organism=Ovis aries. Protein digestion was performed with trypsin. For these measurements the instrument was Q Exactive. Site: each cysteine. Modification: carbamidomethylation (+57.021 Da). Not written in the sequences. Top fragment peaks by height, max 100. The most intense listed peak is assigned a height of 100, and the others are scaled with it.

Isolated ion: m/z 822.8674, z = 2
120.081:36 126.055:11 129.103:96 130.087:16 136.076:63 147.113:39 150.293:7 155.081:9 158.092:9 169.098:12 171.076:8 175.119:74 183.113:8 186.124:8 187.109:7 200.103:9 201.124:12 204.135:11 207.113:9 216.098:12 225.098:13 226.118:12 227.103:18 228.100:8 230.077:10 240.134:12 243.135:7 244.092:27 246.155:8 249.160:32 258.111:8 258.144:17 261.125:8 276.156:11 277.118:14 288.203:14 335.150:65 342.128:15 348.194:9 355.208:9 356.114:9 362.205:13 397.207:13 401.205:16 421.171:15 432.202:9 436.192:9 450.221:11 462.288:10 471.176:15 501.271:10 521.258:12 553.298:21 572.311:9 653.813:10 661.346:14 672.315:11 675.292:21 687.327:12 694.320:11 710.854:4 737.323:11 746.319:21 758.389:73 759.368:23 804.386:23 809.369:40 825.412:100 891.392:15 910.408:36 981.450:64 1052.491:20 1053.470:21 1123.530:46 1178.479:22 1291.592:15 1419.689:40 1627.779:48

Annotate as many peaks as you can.
- y1-H2O, 129.103
- y11, 981.450
- y13, 1123.530
- y9, 809.369
- y1, 147.113
- y10, 910.408
- imm(F), 120.081
- y12, 1052.491
- y2-H2O, 258.144
- y1-NH3, 130.087
- int. GSA, 216.098
- y5, 521.258
- y4, 450.221
- y2, 276.156
- y4-H2O, 432.202
- b3-H2O, 228.100

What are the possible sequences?
GTSFEAAATSGGSASSEK (confidence 99%)

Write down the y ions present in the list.
y1, y2, y4, y5, y9, y10, y11, y12 and y13.

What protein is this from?
Electron transfer flavoprotein subunit alpha (ETFA, A0AC11DZ52), residues 170 to 187; the same sequence is also encoded elsewhere (other genes: 1).